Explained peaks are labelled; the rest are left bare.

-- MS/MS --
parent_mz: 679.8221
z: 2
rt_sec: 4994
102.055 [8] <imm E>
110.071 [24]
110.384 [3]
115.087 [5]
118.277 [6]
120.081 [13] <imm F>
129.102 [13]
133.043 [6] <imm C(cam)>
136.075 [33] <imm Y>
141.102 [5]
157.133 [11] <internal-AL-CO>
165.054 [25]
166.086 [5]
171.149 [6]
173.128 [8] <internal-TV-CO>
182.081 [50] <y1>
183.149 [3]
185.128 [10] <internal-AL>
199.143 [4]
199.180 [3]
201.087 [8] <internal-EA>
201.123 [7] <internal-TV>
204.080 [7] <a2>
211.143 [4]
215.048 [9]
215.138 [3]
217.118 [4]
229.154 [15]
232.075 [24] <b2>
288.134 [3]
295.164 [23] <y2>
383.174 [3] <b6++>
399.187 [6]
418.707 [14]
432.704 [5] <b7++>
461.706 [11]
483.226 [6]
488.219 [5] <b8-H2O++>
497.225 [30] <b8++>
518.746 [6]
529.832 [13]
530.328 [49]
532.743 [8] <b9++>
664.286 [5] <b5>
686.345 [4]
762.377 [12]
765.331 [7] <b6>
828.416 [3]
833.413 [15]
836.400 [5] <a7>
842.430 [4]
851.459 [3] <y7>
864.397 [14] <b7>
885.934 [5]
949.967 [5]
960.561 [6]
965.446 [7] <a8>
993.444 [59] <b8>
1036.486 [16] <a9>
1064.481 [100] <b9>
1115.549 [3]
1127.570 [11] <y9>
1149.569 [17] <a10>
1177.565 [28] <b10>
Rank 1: AC(cam)FERTVEALY
P(correct): 0.99
Matched intensity: 64% | Backbone bonds with an ion: 8 of 10 | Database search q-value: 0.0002 | Organism: Homo sapiens | Precursor neutral mass: 1357.630 Da | Order taken from the database: A1-C2, F3-E4

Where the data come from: The sample was obtained from Homo sapiens. Recorded for this sample: material: prefrontal cortex, sarkosyl-insoluble filament extract; clinical group: FTLD-TDP type C; extract: sarkosyl-insoluble, chymotrypsin digest; fraction: 4. Digestion enzyme: chymotrypsin. Instrument = Q Exactive Plus; fragmentation = HCD.